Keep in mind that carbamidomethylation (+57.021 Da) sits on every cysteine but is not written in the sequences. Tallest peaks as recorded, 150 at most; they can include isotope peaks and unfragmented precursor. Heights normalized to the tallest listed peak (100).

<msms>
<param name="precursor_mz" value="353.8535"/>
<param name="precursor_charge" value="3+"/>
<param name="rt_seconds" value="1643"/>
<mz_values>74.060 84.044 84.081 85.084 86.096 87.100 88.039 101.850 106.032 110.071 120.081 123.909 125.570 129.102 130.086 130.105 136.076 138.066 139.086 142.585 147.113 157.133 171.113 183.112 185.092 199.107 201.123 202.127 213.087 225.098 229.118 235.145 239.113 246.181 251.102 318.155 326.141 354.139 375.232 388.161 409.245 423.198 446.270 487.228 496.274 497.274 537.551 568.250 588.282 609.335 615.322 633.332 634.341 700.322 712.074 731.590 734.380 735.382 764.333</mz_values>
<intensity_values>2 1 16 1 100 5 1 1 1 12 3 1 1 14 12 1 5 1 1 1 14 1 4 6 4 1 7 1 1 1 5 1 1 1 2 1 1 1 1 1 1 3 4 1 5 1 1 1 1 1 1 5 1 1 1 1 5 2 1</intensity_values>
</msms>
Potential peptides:
#1 IDPTHSYVK | 99%
Modifications: none | Formula: C48H74N12O15 | Calculated monoisotopic mass: 1058.5397 Da | Cleavages seen: 7 of 8 | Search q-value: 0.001 | Stretches of unproven order: I1-D2
Fragment matches: 147.113 is y1 | 74.060 is y1^2+ | 246.181 is y2 | 409.245 is y3 | 496.274 is y4 | 633.332 is y5 | 734.380 is y6 | 229.118 is b2 | 129.102 is y1-18 | 130.086 is y1-17 | 615.322 is y5-18 | 201.123 is a2 | 171.113 is internal PT-28 | 185.092 is internal DP-28 | 199.107 is internal PT | 213.087 is internal DP | 225.098 is internal HS | 239.113 is internal TH | 251.102 is internal SY | 388.161 is internal HSY | 423.198 is internal PTHS | 487.228 is internal HSYV | 84.081 is Imm-K-17 | 86.096 is Imm-L/I | 88.039 is Imm-D | 110.071 is Imm-H | 136.076 is Imm-Y | 85.084 is Imm-K-17 isotope | 87.100 is Imm-L/I isotope | 130.105 is y1-18 isotope | 202.127 is a2 isotope | 497.274 is y4 isotope | 634.341 is y5 isotope | 735.382 is y6 isotope

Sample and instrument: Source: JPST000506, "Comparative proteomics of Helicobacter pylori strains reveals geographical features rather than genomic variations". The sample: organism: Helicobacter pylori. Enzyme: trypsin.